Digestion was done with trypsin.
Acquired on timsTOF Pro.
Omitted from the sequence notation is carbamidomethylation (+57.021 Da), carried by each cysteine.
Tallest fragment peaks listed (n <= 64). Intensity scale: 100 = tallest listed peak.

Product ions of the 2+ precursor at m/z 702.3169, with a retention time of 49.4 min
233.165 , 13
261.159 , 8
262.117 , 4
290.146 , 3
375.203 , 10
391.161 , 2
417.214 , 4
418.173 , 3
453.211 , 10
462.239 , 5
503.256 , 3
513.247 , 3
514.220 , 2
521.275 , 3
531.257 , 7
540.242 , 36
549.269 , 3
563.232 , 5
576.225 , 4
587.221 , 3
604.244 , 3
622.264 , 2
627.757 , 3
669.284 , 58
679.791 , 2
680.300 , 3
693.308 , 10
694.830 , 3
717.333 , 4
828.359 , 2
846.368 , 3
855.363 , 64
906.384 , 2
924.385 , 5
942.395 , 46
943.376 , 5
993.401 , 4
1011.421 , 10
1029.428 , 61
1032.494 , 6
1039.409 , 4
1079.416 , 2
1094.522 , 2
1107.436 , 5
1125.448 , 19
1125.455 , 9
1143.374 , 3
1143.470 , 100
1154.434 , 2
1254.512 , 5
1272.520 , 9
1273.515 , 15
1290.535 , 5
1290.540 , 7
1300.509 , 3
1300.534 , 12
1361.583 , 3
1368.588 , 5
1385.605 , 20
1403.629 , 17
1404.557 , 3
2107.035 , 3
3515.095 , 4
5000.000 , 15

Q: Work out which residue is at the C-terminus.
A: R, arginine.

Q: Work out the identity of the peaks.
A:
290.146: y2
453.211: y3
540.242: y4
669.284: y5
855.363: y6
942.395: y7
1029.428: y8
1143.470: y9
1290.540: y10
261.159: b2
375.203: b3
462.239: b4
549.269: b5
924.385: y7-H2O
1011.421: y8-H2O
1125.455: y9-H2O
563.232: y9-H2O^2
1272.520: y10-H2O
1273.515: y10-NH3
531.257: b5-H2O
717.333: b6-H2O
233.165: a2
521.275: a5
693.308: precursor-H2O^2
1403.629: precursor
262.117: int. FN

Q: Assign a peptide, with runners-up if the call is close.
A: LFNSSWESYDR - secure, 99%

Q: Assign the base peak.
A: The peak at m/z 1143.470 is the ion y9, which here means the last 9 residues (NSSWESYDR), charge 1+.

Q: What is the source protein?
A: Actin-interacting protein 1 (JYZ213_LOCUS25626, A0A819GEQ4, Adineta steineri), residues 390 to 400; the same sequence is also encoded elsewhere (other genes: 4).

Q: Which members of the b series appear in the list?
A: b2, b3, b4 and b5.